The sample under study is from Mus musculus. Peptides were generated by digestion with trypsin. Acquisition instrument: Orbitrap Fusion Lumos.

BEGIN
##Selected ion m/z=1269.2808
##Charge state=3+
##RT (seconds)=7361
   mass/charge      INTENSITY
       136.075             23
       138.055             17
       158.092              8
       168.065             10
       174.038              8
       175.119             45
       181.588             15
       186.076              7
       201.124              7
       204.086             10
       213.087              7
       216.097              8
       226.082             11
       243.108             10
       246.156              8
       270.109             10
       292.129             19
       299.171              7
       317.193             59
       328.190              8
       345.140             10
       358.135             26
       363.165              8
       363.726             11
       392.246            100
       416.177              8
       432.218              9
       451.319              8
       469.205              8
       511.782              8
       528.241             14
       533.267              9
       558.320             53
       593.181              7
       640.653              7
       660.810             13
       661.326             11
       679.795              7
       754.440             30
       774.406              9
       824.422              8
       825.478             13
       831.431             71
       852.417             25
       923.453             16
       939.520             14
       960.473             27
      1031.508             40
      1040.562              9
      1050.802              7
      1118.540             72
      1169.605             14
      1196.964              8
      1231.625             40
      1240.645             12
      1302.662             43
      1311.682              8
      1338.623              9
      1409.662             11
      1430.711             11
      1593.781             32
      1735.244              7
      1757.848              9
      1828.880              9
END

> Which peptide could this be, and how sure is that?
[TMTpro]-SPS[Phospho]PVANTEAAVNQDIAYYQALSAEGLQTDAAR
Certainty: 0.99

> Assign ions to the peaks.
{"b1": 392.246, "y11": 1118.540, "y8": 831.431, "y3": 317.193, "b3-H3PO4": 558.320, "y1": 175.119, "y13": 1302.662, "y10": 1031.508, "y12": 1231.625, "y15": 1593.781, "b5-H3PO4": 754.440, "y9": 960.473, "int(NQD)": 358.135, "b5": 852.417, "Y immonium": 136.075, "int(YQ)": 292.129, "b6": 923.453, "b9-H3PO4": 1169.605, "b7-H3PO4": 939.520, "b6-H3PO4": 825.478, "b10-H3PO4": 1240.645, "b11": 1409.662, "y14": 1430.711, "y6": 661.326, "int(NQ)": 243.108, "int(NTE)": 345.140, "b8-H3PO4": 1040.562, "y5": 533.267, "y4": 432.218, "y7": 774.406, "b10": 1338.623, "int(NT)": 216.097, "int(ANTE)": 416.177, "a5": 824.422, "y2": 246.156, "b11-H3PO4": 1311.682, "int(YQA)": 363.165, "y1-NH3": 158.092, "int(LS)": 201.124, "int(GLQ)": 299.171}

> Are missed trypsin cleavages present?
No.

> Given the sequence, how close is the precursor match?
The expected m/z is 1269.2796, making the error +1.0 ppm.

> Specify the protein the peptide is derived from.
Nesprin-1 (Syne1, Q6ZWR6), residues 5890 to 5922.

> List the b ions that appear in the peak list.
b1, b5, b6, b10 and b11.